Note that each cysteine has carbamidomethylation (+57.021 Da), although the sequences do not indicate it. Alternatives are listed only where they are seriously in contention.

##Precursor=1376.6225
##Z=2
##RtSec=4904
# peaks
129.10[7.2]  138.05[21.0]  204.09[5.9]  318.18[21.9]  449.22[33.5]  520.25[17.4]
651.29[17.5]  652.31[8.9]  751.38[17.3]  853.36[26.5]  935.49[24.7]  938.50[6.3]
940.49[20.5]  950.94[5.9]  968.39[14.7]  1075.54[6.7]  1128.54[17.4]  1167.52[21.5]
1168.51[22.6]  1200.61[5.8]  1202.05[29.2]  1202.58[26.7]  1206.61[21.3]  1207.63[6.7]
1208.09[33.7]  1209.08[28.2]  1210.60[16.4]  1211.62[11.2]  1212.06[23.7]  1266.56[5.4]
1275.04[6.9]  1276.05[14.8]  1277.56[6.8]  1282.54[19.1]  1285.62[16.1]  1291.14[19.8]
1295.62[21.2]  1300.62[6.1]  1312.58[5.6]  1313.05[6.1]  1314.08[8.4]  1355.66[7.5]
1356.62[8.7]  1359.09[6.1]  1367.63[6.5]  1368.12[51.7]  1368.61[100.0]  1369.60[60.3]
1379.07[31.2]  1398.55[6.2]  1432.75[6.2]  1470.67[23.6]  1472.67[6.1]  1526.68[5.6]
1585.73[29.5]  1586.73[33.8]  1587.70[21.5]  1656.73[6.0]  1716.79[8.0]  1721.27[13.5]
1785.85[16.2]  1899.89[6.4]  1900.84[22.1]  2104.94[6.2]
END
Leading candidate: SRGFGFVTFENIDDAKDAMMAMNGK
ID confidence: high
Not ruled out: -
Modifications: none | Chemical formula: C118H182N32O38S3 | Error: -5.5 ppm | Bonds covered: 15 of 24 | Precursor neutral mass: 2751.230 Da
Fragment matches: y1-H2O 129.10 | y3 318.18 | y4 449.22 | y5 520.25 | y6 651.29 | b6 652.31 | b7 751.38 | y8 853.36 | y9 968.39 | b10 1128.54 | y11 1167.52 | y11 isotope 1168.51 | b23-NH3^2+ 1266.56 | b23^2+ 1275.04 | y12 1282.54 | b12 1355.66 | parent-H2O^2+ 1367.63 | parent-NH3^2+ 1368.12 | parent-NH3^2+ isotope 1368.61 | b13 1470.67 | b14 1585.73 | b14 isotope 1586.73 | b15 1656.73 | b17 1899.89 | y17 1900.84

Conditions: Taxonomy: Homo sapiens. Experimental condition: extract: whole proteome; method: triplex SILAC (light/medium/heavy), basic reversed-phase fractionation, Q Exactive; silac mix: light lenalidomide 1 uM, medium lenalidomide 10 uM, heavy DMSO; fraction: 22. The digest was prepared with trypsin. Peptide fragmentation: HCD.